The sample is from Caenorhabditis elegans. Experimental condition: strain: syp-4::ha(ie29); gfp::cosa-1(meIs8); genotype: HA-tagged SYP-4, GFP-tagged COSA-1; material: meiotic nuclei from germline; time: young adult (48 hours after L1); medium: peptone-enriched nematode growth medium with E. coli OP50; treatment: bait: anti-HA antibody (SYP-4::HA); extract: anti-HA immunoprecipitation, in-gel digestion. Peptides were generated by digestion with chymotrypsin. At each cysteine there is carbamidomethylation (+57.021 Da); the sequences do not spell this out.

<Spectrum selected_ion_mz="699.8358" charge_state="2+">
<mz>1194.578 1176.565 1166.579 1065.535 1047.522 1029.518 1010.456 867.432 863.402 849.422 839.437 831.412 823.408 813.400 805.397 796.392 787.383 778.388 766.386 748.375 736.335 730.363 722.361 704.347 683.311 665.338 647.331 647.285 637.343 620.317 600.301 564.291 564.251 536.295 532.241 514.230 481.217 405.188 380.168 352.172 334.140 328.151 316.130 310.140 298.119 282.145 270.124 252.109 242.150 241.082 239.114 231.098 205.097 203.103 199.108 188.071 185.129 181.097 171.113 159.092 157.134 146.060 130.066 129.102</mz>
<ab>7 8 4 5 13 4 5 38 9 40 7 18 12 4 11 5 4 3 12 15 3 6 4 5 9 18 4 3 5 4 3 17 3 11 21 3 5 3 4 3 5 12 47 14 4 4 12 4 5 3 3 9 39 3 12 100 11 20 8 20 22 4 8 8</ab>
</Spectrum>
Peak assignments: 205.097 (y1), 334.140 (y2), 532.241 (y4), 185.129 (b2), 242.150 (b3), 564.291 (b6), 665.338 (b7), 766.386 (b8), 867.432 (b9), 1065.535 (b11), 1194.578 (b12), 316.130 (y2-H2O), 514.230 (y4-H2O), 647.331 (b7-H2O), 748.375 (b8-H2O), 849.422 (b9-H2O), 1047.522 (b11-H2O), 1176.565 (b12-H2O), 157.134 (a2), 536.295 (a6), 637.343 (a7), 839.437 (a9), 1166.579 (a12), 171.113 (int(LG)), 181.097 (int(TP-H2O)), 199.108 (int(TP)), 203.103 (int(TT)), 231.098 (int(TE)), 239.114 (int(HT)), 252.109 (int(NH)), 310.140 (int(PTE-H2O)), 328.151 (int(PTE)), 380.168 (int(GANH)), 159.092 (imm W)
Top hit: ALGANHTTTPTEW (confident)
Calculated mass: 1397.6575 Da | Share of listed intensity explained: 64% | Backbone bonds with an ion: 8 of 12 | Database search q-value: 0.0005 | Taxon: Caenorhabditis elegans | Precursor neutral mass: 1397.657 Da | Peptide ends: one end was not made by the enzyme | Residues whose order the peaks leave open: A1-L2, A4-H6, P10-T11